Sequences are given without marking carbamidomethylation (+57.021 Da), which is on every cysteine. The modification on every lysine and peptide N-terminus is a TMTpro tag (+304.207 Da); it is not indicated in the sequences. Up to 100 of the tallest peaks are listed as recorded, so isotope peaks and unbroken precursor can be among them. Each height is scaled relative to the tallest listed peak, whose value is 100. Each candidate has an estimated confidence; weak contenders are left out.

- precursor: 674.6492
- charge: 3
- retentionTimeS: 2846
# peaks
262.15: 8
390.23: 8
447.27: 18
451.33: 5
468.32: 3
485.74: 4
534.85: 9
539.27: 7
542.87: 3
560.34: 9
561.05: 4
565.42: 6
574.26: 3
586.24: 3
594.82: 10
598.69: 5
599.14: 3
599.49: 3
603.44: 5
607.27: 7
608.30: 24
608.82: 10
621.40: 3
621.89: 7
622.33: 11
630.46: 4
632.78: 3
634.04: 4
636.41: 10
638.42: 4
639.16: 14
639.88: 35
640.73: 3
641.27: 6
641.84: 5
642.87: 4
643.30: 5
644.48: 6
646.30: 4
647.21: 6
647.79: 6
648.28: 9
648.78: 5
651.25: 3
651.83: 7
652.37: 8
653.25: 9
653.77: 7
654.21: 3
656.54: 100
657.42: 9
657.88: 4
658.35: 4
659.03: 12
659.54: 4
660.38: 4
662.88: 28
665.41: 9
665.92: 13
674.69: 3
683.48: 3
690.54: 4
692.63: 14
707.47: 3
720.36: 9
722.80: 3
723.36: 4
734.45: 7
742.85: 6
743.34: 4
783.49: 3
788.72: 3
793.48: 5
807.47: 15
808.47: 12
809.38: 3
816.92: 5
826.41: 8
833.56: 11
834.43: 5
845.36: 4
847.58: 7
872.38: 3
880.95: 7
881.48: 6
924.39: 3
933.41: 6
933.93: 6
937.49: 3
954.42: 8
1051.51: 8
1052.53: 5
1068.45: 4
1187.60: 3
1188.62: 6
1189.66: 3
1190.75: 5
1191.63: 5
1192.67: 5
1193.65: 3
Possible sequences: {"YATGEQNM[Oxidation]SCLGGASR": "very strong"}
Modifications: oxidation on M8
Mass error: -0.5 ppm
Share of listed intensity explained: 18%
Bond coverage: 10 of 15
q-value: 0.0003
Source protein: Neprosin PEP catalytic domain-containing protein (KY5_7519, A0A291QLY1)
Residues: 175-190
Precursor neutral mass: 2020.926 Da
Residues whose order the peaks leave open: T3-E5, N7-M8, G13-A14, S15-R16
Explained peaks:
* 262.15 = y2
* 390.23 = y4
* 447.27 = y5
* 468.32 = b1
* 534.85 = y10(2+)
* 539.27 = b2
* 560.34 = y6
* 608.30 = b8(2+)
* 622.33 = b3-H2O
* 720.36 = y7
* 807.47 = y8
* 826.41 = b5
* 954.42 = y9 or b6

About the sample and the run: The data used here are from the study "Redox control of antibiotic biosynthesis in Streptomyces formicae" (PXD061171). The sample analysed here came from Streptomyces formicae. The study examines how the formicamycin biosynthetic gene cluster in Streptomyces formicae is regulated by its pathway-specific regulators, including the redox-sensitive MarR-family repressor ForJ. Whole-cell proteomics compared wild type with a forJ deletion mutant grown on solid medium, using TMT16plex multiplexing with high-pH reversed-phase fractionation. The sample: material: whole-cell biomass; medium: SFM agar; time: 5 days growth. The proteins had been digested by trypsin. The instrument in this experiment was Orbitrap Eclipse; ions were fragmented by CID. Low-resolution MS/MS; allow 0.5 m/z on fragment masses.